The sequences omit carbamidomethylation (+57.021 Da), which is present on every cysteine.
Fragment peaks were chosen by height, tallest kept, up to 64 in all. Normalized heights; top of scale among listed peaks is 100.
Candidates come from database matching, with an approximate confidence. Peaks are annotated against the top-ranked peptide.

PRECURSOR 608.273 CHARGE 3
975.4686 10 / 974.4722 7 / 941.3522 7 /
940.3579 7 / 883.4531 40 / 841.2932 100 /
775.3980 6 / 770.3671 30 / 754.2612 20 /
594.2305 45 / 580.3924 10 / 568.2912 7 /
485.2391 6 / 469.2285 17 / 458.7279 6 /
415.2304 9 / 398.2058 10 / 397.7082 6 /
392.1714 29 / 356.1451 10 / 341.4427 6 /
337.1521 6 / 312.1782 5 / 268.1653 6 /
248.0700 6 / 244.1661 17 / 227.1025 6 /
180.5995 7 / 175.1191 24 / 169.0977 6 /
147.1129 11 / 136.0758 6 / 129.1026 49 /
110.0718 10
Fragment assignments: y1 175.1191, y3 392.1714, y5 594.2305, y6 754.2612, y7 841.2932, y8 940.3579, b4 415.2304, b7 770.3671, b8 883.4531, b4-NH3 398.2058, PE internal 227.1025, SC internal 248.0700, PEE internal 356.1451, PEEL internal 469.2285
Top candidate: KTGQPEELVSCSDCGR (0.99)
PTMs: only the fixed ones
Calculated monoisotopic mass: 1821.7985 Da
Backbone bonds with an ion: 8 of 15
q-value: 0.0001
Source protein: Zinc finger protein ubi-d4 (DPF2, Q92785)
Position in protein: 285-300
Protein's organism: Homo sapiens
Measured neutral mass: 1821.797 Da
Residues the ladder does not order: K1-Q4, P5-E7, S12-D13, C14-G15

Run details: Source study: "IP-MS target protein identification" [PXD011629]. Conditions of this sample: material: SDS-PAGE gel band of immunoprecipitate; treatment: immunoprecipitation with monoclonal antibody; extract: antibody pull-down, in-gel digest. The protease here was trypsin. Fragmented using HCD.